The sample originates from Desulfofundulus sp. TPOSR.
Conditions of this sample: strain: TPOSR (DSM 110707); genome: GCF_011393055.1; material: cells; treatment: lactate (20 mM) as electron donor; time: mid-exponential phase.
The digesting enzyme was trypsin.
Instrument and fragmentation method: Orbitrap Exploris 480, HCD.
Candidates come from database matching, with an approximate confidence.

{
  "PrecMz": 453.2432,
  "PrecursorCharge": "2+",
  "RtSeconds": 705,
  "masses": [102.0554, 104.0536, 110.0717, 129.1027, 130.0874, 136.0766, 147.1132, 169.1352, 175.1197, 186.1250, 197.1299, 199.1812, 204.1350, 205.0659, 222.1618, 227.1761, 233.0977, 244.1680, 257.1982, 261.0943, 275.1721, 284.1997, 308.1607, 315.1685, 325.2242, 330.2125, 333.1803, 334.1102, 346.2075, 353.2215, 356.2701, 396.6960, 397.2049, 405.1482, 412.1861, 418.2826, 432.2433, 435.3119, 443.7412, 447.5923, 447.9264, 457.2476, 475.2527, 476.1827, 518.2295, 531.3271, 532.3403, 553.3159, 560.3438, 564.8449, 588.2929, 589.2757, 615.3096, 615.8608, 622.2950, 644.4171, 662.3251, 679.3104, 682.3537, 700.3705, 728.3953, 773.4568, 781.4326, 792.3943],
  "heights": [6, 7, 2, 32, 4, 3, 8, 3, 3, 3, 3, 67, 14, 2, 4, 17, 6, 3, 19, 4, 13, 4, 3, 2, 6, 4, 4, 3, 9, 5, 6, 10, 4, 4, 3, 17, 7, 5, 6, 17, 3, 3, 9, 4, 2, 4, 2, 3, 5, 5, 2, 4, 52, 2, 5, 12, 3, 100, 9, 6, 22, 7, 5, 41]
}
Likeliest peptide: ILGM(+15.99)EAAGK
Certainty: almost certain, 99%
Mods: oxidation on M4
Chemical formula: C38H68N10O13S
Monoisotopic mass: 904.4688 Da
Explained intensity: 64%
Bonds covered: 8 of 8
Neutral mass: 904.472 Da
Matched peaks:
102.0554 → imm(E)
104.0536 → imm(M)
129.1027 → y1-H2O
130.0874 → y1-NH3
147.1132 → y1
186.1250 → y2-H2O
199.1812 → a2
204.1350 → y2
205.0659 → int GM(+15.99)
227.1761 → b2
275.1721 → y3
284.1997 → b3
334.1102 → int GM(+15.99)E
346.2075 → y4
405.1482 → int GM(+15.99)EA
475.2527 → y5
615.3096 → y7-CH4SO
679.3104 → y7
728.3953 → y8-CH4SO
792.3943 → y8